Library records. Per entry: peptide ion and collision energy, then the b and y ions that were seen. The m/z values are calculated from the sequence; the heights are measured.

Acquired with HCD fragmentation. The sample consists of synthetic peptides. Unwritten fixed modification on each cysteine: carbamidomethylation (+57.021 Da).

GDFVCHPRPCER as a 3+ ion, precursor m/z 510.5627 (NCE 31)
• (173.056, 7) [b_2+]
• (175.119, 7) [y_1+]
• (320.124, 15) [b_3+]
• (407.703, 30) [y_6++]
• (419.193, 3) [b_4+]
• (476.233, 22) [y_7++]
• (485.222, 2) [b_8++]
• (556.248, 100) [y_8++]
• (561.245, 3) [y_4+]
• (605.782, 59) [y_9++]
• (679.316, 38) [y_10++]
• (716.282, 2) [b_6+]

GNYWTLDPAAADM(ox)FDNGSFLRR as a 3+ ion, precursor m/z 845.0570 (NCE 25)
• (172.072, 17) [b_2+]
• (175.119, 1) [y_1+]
• (335.135, 32) [b_3+]
• (425.238, 2) [y_7++]
• (521.214, 11) [b_4+]
• (622.262, 9) [b_5+]
• (629.803, 7) [y_10++]
• (687.317, 1) [y_11++]
• (722.836, 3) [y_12++]
• (735.346, 4) [b_6+]
• (758.354, 2) [y_13++]
• (793.873, 2) [y_14++]
• (842.399, 100) [y_15++]
• (849.469, 5) [y_7+]
• (850.373, 3) [b_7+]
• (899.912, 48) [y_16++]
• (956.455, 52) [y_17++]
• (1006.978, 94) [y_18++]
• (1100.018, 48) [y_19++]
• (1111.564, 1) [y_9+]
• (1181.550, 4) [y_20++]
• (1258.600, 1) [y_10+]

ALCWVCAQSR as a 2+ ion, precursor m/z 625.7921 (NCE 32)
• (175.119, 6) [y_1+]
• (185.128, 17) [b_2+]
• (262.151, 10) [y_2+]
• (345.159, 42) [b_3+]
• (360.677, 1) [y_6++]
• (390.210, 10) [y_3+]
• (453.716, 2) [y_7++]
• (461.247, 20) [y_4+]
• (531.238, 4) [b_4+]
• (533.732, 13) [y_8++]
• (590.273, 1) [y_9++]
• (621.277, 100) [y_5+]
• (630.307, 2) [b_5+]
• (720.346, 100) [y_6+]
• (790.337, 1) [b_6+]
• (906.425, 82) [y_7+]
• (1066.456, 42) [y_8+]

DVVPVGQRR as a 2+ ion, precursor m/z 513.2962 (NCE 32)
• (175.119, 19) [y_1+]
• (215.103, 64) [b_2+]
• (258.654, 1) [y_4++]
• (308.188, 1) [y_5++]
• (314.171, 8) [b_3+]
• (331.220, 1) [y_2+]
• (356.714, 100) [y_6++]
• (406.248, 28) [y_7++]
• (411.224, 2) [b_4+]
• (455.783, 79) [y_8++]
• (459.279, 1) [y_3+]
• (516.300, 7) [y_4+]
• (615.369, 5) [y_5+]
• (712.421, 64) [y_6+]
• (811.490, 4) [y_7+]
• (851.473, 5) [b_8+]

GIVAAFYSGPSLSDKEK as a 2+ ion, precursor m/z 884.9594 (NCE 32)
• (147.113, 5) [y_1+]
• (171.113, 35) [b_2+]
• (270.181, 62) [b_3+]
• (276.155, 5) [y_2+]
• (341.218, 40) [b_4+]
• (404.250, 14) [y_3+]
• (412.255, 30) [b_5+]
• (480.753, 2) [y_9++]
• (519.277, 10) [y_4+]
• (524.269, 4) [y_10++]
• (559.324, 15) [b_6+]
• (605.801, 7) [y_11++]
• (606.309, 30) [y_5+]
• (679.335, 12) [y_12++]
• (714.854, 12) [y_13++]
• (719.393, 7) [y_6+]
• (722.387, 2) [b_7+]
• (750.372, 21) [y_14++]
• (799.907, 15) [y_15++]
• (806.425, 3) [y_7+]
• (809.419, 2) [b_8+]
• (866.441, 2) [b_9+]
• (903.478, 34) [y_8+]
• (960.500, 59) [y_9+]
• (1047.532, 100) [y_10+]
• (1210.595, 78) [y_11+]
• (1357.663, 65) [y_12+]
• (1428.701, 37) [y_13+]
• (1499.738, 26) [y_14+]
• (1598.806, 3) [y_15+]

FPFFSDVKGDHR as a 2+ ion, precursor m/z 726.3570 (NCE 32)
• (175.119, 19) [y_1+]
• (245.128, 37) [b_2+]
• (312.178, 100) [y_2+]
• (356.198, 1) [y_6++]
• (392.197, 17) [b_3+]
• (427.205, 1) [y_3+]
• (457.228, 2) [y_8++]
• (484.226, 11) [y_4+]
• (530.762, 8) [y_9++]
• (539.265, 4) [b_4+]
• (604.296, 9) [y_10++]
• (612.321, 11) [y_5+]
• (652.823, 29) [y_11++]
• (711.390, 17) [y_6+]
• (741.324, 5) [b_6+]
• (826.417, 10) [y_7+]
• (840.393, 2) [b_7+]
• (913.449, 29) [y_8+]
• (968.488, 2) [b_8+]
• (1060.517, 25) [y_9+]
• (1140.536, 11) [b_10+]
• (1207.585, 24) [y_10+]
• (1277.595, 1) [b_11+]
• (1304.638, 2) [y_11+]